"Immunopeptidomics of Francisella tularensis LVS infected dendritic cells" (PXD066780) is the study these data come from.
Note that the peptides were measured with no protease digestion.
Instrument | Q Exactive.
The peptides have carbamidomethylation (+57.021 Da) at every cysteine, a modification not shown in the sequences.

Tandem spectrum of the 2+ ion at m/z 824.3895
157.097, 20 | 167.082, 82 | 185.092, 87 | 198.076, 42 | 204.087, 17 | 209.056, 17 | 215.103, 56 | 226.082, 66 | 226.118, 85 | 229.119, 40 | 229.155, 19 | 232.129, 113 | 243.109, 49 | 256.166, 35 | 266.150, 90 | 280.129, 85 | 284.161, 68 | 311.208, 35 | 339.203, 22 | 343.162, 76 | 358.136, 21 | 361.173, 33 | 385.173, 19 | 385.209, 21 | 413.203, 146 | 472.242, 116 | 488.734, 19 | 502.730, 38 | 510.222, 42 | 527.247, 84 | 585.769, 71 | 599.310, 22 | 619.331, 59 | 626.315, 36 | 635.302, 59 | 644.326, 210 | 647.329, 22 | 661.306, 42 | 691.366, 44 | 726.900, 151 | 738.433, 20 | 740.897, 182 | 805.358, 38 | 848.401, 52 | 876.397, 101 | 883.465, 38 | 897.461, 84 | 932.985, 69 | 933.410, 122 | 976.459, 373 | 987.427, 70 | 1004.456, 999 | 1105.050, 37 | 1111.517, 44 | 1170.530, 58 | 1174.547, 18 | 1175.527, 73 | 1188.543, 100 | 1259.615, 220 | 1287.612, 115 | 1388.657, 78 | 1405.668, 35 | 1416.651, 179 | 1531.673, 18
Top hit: NQDFRGSAGAPSVENV (prob. 0.99)
Formula: C68H106N22O26; Monoisotopic mass: 1646.7649 Da; Intensity explained: 75%; Cleavages seen: 10 of 15; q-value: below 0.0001; Protein: Protein phosphatase 1A (Ppm1a, P49443); Measured neutral mass: 1646.764 Da; Stretches of unproven order: N1-Q2, F4-R5, G6-S7, P11-S12, N15-V16
Interpreted peaks: 232.129 [y2], 361.173 [y3], 644.326 [y6], 1405.668 [y14], 243.109 [b2], 358.136 [b3], 661.306 [b5], 805.358 [b7], 876.397 [b8], 933.410 [b9], 1004.456 [b10], 502.730 [b10²⁺], 1188.543 [b12], 1287.612 [b13], 1416.651 [b14], 215.103 [y2-NH3], 343.162 [y3-H2O], 626.315 [y6-H2O], 1388.657 [y14-NH3], 226.082 [b2-NH3], 987.427 [b10-NH3], 1170.530 [b12-H2O], 585.769 [b12-H2O²⁺], 635.302 [b13-H2O²⁺], 848.401 [a8], 976.459 [a10], 1259.615 [a13], 157.097 [internal PS-CO], 167.082 [internal PS-H2O], 185.092 [internal PS], 226.118 [internal GAP], 229.119 [internal VE], 266.150 [internal PSV-H2O], 284.161 [internal PSV], 413.203 [internal PSVE], 527.247 [internal PSVEN]